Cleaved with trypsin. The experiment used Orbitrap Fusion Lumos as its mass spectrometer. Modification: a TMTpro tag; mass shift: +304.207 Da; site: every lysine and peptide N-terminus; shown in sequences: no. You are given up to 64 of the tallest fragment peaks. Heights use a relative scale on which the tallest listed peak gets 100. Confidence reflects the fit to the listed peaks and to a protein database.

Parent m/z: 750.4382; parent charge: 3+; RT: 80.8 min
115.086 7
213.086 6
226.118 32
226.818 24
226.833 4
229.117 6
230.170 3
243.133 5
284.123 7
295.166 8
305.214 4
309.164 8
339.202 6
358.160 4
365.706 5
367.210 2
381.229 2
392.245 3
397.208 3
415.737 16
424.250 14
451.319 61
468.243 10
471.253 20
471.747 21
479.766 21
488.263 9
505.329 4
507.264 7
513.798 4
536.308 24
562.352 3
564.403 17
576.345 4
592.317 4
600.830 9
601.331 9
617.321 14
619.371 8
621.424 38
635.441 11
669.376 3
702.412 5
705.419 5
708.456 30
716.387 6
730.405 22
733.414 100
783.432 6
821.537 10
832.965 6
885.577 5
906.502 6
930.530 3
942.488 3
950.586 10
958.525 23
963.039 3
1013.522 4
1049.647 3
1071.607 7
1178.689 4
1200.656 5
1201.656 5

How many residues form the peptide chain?
Residue count: 16.

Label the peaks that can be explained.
{"PQ internal": 226.12, "EV internal": 229.12, "IE internal": 243.13, "intact tag": 305.21, "PQI internal": 339.20, "EVE internal": 358.16, "b1": 392.25, "y1": 451.32, "PQIE internal": 468.24, "b2": 505.33, "b3": 562.35, "y2": 564.40, "b4": 619.37, "y3": 621.42, "a5": 705.42, "y4": 708.46, "b5-NH3": 716.39, "b5": 733.41, "y5": 821.54, "a7": 930.53, "y6": 950.59, "b7": 958.53, "y7": 1049.65, "b8": 1071.61, "y8": 1178.69, "b9": 1200.66, "b9 isotope": 1201.66}

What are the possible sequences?
SLGGNPQIEVELSGLK
Assignment confidence: firm, 99%
Other possibilities: nothing close

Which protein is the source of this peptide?
Uncharacterized protein (Bd2403, Q6MKI7), residues 40 to 55.

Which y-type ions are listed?
y1, y2, y3, y4, y5, y6, y7 and y8.

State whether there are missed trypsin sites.
No missed sites.

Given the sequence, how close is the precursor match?
The error is +0.2 ppm, given a calculated m/z of 750.4381.